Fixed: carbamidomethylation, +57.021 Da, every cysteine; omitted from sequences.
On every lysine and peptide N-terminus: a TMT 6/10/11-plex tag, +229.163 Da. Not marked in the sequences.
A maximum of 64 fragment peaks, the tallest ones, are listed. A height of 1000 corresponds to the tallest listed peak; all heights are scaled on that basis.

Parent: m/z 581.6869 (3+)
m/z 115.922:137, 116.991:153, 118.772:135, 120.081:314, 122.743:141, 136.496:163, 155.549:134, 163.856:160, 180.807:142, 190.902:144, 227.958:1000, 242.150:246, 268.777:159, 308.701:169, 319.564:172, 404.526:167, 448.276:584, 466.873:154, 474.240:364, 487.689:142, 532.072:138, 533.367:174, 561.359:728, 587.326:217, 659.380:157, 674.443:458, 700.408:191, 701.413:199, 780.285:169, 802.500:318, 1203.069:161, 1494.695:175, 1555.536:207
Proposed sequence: FAIIQLQLLQGNR [99%]
Modifications: only the fixed ones | Elemental formula: C77[13C]4H136N21[15N]O20 | Calculated monoisotopic mass: 1742.0406 Da | Precursor error: -1.0 ppm | Bonds covered: 7 of 12 | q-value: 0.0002 | Observed mass: 1742.039 Da | Residues whose order the peaks leave open: F1-A2, L6-Q7, Q10-R13
Ions assigned:
120.081	immonium F
242.150	IQ internal
448.276	b2
474.240	y4
533.367	a3
561.359	b3
587.326	y5
674.443	b4
700.408	y6
802.500	b5

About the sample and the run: In terms of species, the sample is from Drosophila melanogaster. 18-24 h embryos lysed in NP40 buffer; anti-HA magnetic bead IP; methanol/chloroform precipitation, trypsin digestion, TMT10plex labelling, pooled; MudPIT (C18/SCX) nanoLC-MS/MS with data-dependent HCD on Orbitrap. The sample: material: embryos; time: 18-24 h after egg laying; extract: anti-HA immunoprecipitation; mixed conditions: BRWD3-HA IP and Oregon-R control IP, 3 replicates each. Protein cleavage by trypsin. Spectra from Orbitrap Fusion, fragmentation method HCD.